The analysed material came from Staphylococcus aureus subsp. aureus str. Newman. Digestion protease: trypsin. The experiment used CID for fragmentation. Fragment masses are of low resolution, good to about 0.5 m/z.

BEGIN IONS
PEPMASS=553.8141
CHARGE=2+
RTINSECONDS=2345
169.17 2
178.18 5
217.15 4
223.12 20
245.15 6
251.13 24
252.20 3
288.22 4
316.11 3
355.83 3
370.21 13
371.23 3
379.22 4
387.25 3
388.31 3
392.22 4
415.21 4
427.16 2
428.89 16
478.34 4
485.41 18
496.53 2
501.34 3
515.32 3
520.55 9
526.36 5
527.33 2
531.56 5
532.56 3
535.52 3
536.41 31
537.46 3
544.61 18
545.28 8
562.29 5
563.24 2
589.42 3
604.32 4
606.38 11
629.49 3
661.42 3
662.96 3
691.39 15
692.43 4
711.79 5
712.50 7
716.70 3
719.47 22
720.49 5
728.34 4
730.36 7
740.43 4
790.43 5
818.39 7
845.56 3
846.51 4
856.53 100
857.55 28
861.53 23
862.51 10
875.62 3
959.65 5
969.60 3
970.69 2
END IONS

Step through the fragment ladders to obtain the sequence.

Neutral mass 1105.614 Da (precursor m/z 553.8141, 2+).

In the y series, reading runs from the C-terminus and begins at water plus a proton (19.018):
y 379.22: +360.20 = an unassigned stretch
y 478.34: +99.12 = V
y 606.38: +128.04 = K/Q
y 719.47: +113.09 = L/I
y 856.53: +137.06 = H
y 969.60: +113.07 = L/I
Spacing between the final y ion and MH+: 137.02 = H

The b series goes from the N-terminus, and its starting value is a proton (1.007):
b2 251.13: +250.12 = maybe H + L/I, or S + Y; order not shown
b4 501.34: +250.21 = maybe H + L/I, or S + Y; order not shown
b5 629.49: +128.15 = K/Q
b6 728.34: +98.85 = V
b7 875.62: +147.28 = F
From the final b ion to the whole peptide (MH+ minus water): 212.99 = maybe G + R, or N + V; order not shown

The steps fix HLHL(K/Q)VF[212.99 Da], where a mass stands for residues that they leave open. Any L could be I.

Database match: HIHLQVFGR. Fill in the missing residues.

The gap of 212.99 is GR, calculated 213.123.
Its calculated mass is 1105.614 Da, and the precursor gives 1105.614.

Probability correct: 99%
Identified fragments:
| m/z | ion |
|---|---|
| 379.22 | y3 |
| 478.34 | y4 |
| 606.38 | y5 |
| 719.47 | y6 |
| 856.53 | y7 |
| 428.89 | y7++ |
| 969.60 | y8 |
| 485.41 | y8++ |
| 251.13 | b2 |
| 501.34 | b4 |
| 629.49 | b5 |
| 728.34 | b6 |
| 875.62 | b7 |
| 589.42 | y5-NH3 |
| 370.21 | b3-H2O |
| 223.12 | a2 |
| 544.61 | precursor-H2O++ |
| 371.23 | b3-H2O M+1 |
| 720.49 | y6 M+1 |
| 970.69 | y8 M+1 |